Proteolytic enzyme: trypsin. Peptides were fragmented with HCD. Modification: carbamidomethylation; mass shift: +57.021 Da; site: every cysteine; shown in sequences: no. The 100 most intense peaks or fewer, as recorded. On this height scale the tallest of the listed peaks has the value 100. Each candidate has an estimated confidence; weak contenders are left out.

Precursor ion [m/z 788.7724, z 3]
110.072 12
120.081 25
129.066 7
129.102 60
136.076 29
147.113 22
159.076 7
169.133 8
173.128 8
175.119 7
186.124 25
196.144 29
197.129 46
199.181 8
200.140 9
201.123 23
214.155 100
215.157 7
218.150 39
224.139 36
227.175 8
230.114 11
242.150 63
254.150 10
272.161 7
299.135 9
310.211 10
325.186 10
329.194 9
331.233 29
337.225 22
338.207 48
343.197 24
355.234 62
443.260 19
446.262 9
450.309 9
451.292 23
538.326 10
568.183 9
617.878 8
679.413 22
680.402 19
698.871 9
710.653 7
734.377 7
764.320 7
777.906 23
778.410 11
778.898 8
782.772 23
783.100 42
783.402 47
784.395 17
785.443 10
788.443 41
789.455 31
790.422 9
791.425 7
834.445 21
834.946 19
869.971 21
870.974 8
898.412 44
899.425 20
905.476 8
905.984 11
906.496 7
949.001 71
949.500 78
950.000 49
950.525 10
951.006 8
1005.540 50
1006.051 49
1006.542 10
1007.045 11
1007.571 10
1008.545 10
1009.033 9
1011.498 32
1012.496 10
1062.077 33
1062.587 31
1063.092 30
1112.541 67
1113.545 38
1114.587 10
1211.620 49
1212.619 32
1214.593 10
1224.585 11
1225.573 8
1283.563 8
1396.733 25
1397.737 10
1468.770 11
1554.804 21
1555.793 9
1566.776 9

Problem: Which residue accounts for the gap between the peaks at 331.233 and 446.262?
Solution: Observed 115.029, residue mass 115.027, matched to aspartate (D).

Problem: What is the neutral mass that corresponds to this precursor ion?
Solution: 2363.295 Da, calculated as (m/z − 1.00728) × 3.

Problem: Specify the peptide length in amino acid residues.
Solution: The peptide has 23 residues.

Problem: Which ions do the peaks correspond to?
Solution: 214.16: a2, 949.50: y19++ M+1, 949.00: y19++, 1112.54: y10, 242.15: b2, 355.23: b3, 129.10: y1-H2O, 1005.54: y20++, 1211.62: y11, 950.00: y19++ M+2, 338.21: b3-NH3, 898.41: y8, 783.10: prec-NH3+++, 218.15: y2, 1113.55: y10 M+1, 224.14: b2-H2O, 1062.08: y21++, 1212.62: y11 M+1, 1011.50: y9, 1062.59: y21++ M+1, 1063.09: y21++ M+2, 331.23: y3, 136.08: imm Y, 1396.73: y13, 186.12: internal GK, 343.20: internal LSAA, 451.29: b4-NH3, 201.12: y2-NH3, 777.91: y15++, 782.77: prec-H2O+++, 337.23: b3-H2O, 679.41: b7-H2O, 147.11: y1, 1554.80: y15, 869.97: y17++, 834.45: y16++, 680.40: b7-NH3, 834.95: y16++ M+1, 905.98: y18++ M+1, 778.41: y15++ M+1, 230.11: internal SAA, 1008.55: b20-H2O++, 538.33: b5-NH3, 254.15: internal LSA-H2O, 1397.74: y13 M+1, 1012.50: y9 M+1, 1009.03: b20-NH3++, 450.31: b4-H2O, 446.26: y4, 200.14: y2-H2O, 698.87: y13++, 905.48: y18++, 199.18: internal LL-CO, 617.88: b13-H2O++, 227.18: internal LL, 159.08: internal SA, 129.07: internal AG, 272.16: internal LSA, 215.16: a2 M+1

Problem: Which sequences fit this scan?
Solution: QLLLSAALSAGKVTIDSSYDIAK (99%)

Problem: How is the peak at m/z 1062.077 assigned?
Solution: m/z 1062.077, ion y21++, the last 21 residues (LLSAALSAGKVTIDSSYDIAK), charge 2+.